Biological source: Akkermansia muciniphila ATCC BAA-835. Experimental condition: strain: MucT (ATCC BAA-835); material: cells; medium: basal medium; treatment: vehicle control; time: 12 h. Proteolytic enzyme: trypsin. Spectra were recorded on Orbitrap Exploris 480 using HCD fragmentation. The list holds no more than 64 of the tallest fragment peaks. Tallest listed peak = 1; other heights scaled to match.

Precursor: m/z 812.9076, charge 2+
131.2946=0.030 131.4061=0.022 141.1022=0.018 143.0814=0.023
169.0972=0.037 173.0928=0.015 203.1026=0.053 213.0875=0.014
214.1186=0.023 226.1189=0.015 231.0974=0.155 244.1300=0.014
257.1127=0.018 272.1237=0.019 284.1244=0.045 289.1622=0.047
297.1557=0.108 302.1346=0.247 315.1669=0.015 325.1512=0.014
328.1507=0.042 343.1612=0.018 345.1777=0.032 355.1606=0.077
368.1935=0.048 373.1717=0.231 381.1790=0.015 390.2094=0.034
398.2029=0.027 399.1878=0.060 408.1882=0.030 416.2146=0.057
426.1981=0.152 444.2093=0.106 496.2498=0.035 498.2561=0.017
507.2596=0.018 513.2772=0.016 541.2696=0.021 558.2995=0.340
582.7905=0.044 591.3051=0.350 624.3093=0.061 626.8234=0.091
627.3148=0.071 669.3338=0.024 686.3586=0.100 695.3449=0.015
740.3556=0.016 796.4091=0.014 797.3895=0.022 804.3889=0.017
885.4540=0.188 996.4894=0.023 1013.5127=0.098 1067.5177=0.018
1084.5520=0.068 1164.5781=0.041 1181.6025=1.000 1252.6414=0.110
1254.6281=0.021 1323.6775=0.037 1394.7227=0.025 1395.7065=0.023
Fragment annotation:
* 289.16 = y3 +GGR
* 390.21 = y4 +T
* 558.30 = y6 +PA
* 686.36 = y7 +Q
* 885.45 = y9 +AQ
* 1013.51 = y10 +Q
* 507.26 = y10 2+
* 1084.55 = y11 +A
* 1181.60 = y12 +P
* 591.31 = y12 2+
* 1252.64 = y13 +A
* 626.82 = y13 2+
* 1323.68 = y14 +A
* 1394.72 = y15 +A
* 231.10 = b2 +TE
* 302.13 = b3 +A
* 373.17 = b4 +A
* 444.21 = b5 +A
* 740.36 = b8 +PAQ
* 1067.52 = b11 +AQQ
* 669.33 = y7-NH3
* 796.41 = y8-H2O
* 797.39 = y8-NH3
* 996.49 = y10-NH3
* 498.26 = y10-H2O 2+
* 582.79 = y12-NH3 2+
* 213.09 = b2-H2O
* 284.12 = b3-H2O
* 355.16 = b4-H2O
* 426.20 = b5-H2O
* 203.10 = a2
* 345.18 = a4
* 416.21 = a5
* 804.39 = parent-NH3 2+
* 141.10 = int AP-CO
* 143.08 = int AA
* 169.10 = int AP
* 173.09 = int AT
* 214.12 = int AAA
* 226.12 = int QP
* 272.12 = int EAA
* 297.16 = int PAQ
* 343.16 = int EAAA
* 368.19 = int APAQ
* 398.20 = int QPAT
* 496.25 = int PAQAQ
* 624.31 = int PAQAQQ
Best candidate: TEAAAPAQAQQPATGGR (firm)
Elemental formula: C66H109N23O25
Bond coverage: 11 of 16
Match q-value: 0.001
Protein: Small ribosomal subunit protein uS5 (rpsE, A0A2N8I790)
Residues: 12-28
Organism: Akkermansia muciniphila
Cleavage: one end was not made by the enzyme